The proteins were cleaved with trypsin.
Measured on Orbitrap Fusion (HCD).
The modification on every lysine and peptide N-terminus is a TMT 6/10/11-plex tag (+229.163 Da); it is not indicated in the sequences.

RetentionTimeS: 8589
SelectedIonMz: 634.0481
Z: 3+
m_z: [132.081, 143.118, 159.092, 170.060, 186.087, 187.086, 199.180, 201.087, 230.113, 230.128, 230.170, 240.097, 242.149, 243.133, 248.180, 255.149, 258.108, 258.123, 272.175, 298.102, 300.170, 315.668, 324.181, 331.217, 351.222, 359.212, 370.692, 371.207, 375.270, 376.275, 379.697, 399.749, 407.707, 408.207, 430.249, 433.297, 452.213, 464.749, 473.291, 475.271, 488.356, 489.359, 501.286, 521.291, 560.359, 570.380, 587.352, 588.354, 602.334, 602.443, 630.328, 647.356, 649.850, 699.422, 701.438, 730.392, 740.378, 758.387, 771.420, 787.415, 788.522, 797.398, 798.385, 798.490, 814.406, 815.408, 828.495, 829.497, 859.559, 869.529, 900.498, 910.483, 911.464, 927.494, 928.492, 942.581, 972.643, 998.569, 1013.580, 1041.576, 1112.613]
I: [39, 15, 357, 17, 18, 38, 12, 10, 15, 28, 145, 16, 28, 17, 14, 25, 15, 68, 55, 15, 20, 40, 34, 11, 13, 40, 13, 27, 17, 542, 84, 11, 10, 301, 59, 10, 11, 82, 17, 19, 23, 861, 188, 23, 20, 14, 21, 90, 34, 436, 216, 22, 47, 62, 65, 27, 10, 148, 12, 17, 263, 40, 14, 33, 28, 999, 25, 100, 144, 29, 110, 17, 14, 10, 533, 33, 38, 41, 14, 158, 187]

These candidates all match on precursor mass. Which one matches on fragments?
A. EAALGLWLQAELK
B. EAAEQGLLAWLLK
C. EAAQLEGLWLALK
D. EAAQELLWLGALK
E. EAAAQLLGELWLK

The answer is B.

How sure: almost certain
Annotated peaks: b6 (815.408), y2 (489.359), y1 (376.275), b7 (928.492), y3 (602.443), immonium W (159.092), y4 (788.522), b4 (630.328), b3 (501.286), b9 (1112.613), b8 (1041.576), b5 (758.387), cleaved tag (230.170), y5 (859.559), a7 (900.498), int. AW (258.123), b2 (430.249), int. WL-CO (272.175), b1 (359.212), b6-H2O (797.398), y6 (972.643), a4 (602.334), int. AW-CO (230.128), int. LAW (371.207), a5 (730.392), int. WL (300.170), int. QG (186.087), a6 (787.415), a3 (473.291), b7-H2O (910.483), int. EQ-H2O (240.097), int. EQ (258.108), int. EQ-CO (230.113), b7-NH3 (911.464), b6-NH3 (798.385), a8 (1013.580), a1 (331.217), int. AE (201.087), b5-H2O (740.378)